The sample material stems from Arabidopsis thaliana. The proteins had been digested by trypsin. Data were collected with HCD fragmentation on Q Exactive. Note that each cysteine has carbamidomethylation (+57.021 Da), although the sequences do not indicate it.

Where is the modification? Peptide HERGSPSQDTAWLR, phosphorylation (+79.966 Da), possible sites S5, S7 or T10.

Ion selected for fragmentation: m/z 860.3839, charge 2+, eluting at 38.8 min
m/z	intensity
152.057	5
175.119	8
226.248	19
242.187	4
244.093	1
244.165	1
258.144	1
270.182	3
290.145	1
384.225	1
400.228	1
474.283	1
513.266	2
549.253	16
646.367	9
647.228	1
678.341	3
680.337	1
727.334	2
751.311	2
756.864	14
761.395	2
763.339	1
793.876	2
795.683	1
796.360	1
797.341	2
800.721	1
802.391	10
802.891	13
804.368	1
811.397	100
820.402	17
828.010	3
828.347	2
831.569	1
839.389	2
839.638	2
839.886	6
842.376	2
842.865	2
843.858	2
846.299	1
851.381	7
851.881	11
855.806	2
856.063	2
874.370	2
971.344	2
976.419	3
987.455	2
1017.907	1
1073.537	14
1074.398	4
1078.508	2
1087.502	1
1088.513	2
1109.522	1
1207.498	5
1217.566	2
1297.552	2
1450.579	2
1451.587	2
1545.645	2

The fragment evidence, b5 at 647.228 and y9 at 1073.537, agrees with S5 but not with S7. What is seen for y5 at 646.367, y9 at 1073.537 and b9 at 1074.398 fits S5 and does not fit T10. The site is S5, and the peptide is written HERGS[Phospho]PSQDTAWLR.

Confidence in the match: 0.99
Fragment annotation:
ion	m/z
y1	175.119
y3	474.283
y5	646.367
y6	761.395
y9	1073.537
y11	1297.552
y12++	727.334
b5	647.228
b9	1074.398
b13	1545.645
y12-H3PO4++	678.341
b5-H3PO4	549.253
b9-H3PO4	976.419
prec-H3PO4++	811.397
prec-H2O++	851.381
int. QD	244.093
prec-H2O++ M+1	851.881